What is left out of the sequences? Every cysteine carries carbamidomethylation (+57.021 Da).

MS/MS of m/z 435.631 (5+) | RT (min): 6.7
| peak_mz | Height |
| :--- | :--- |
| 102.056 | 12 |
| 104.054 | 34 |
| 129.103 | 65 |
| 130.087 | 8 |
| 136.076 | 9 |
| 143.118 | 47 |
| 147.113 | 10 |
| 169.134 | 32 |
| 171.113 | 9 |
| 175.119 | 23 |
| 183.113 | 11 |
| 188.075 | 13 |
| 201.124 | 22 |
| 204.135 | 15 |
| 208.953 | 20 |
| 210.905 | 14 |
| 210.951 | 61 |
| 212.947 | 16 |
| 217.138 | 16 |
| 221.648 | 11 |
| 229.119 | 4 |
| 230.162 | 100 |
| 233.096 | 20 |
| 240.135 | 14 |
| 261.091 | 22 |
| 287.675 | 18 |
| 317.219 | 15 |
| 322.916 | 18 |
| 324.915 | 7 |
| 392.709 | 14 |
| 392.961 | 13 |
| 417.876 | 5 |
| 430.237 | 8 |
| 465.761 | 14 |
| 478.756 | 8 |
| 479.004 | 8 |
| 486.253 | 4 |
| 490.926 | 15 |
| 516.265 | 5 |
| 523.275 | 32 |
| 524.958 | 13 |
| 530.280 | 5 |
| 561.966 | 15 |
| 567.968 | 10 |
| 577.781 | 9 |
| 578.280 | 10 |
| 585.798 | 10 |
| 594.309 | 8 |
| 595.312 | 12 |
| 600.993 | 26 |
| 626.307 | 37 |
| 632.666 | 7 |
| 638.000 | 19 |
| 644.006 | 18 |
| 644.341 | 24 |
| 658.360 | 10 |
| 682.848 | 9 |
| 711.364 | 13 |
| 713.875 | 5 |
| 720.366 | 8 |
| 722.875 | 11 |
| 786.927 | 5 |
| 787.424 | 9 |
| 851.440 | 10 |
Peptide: LMEVEKEKQELQDDKRR
Confidence: 0.99
Molecular formula: C90H156N28O32S
Protein match: Nucleoprotein TPR (TPR, P12270)
Residues: 1008-1024
Taxon: Homo sapiens
Order not fixed by the main ion series: L1-M2, L11-D13, K15-R16
Annotated peaks: 102.056 = imm. E, 104.054 = imm. M, 175.119 = y1, 217.138 = a2, 221.648 = y3-NH3^2, 230.162 = y3^2, 287.675 = y4^2, 465.761 = y7^2, 486.253 = int(EVEK), 524.958 = y12^3, 530.280 = y8^2, 567.968 = y13^3, 585.798 = y9-NH3^2, 594.309 = y9^2, 600.993 = y14^3, 644.006 = y15^3, 644.341 = y15^3 13C, 658.360 = y10^2, 713.875 = y11-H2O^2, 722.875 = y11^2, 786.927 = y12^2, 787.424 = y12^2 13C, 851.440 = y13^2

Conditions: The sample was sourced from Homo sapiens. The sample: material: peripheral blood mononuclear cells; treatment: inflammatory stimulation plus dexamethasone; extract: nuclear proteins; method: Q Exactive LC-MS/MS. Enzymatic digestion was performed using trypsin. Dissociation method: HCD.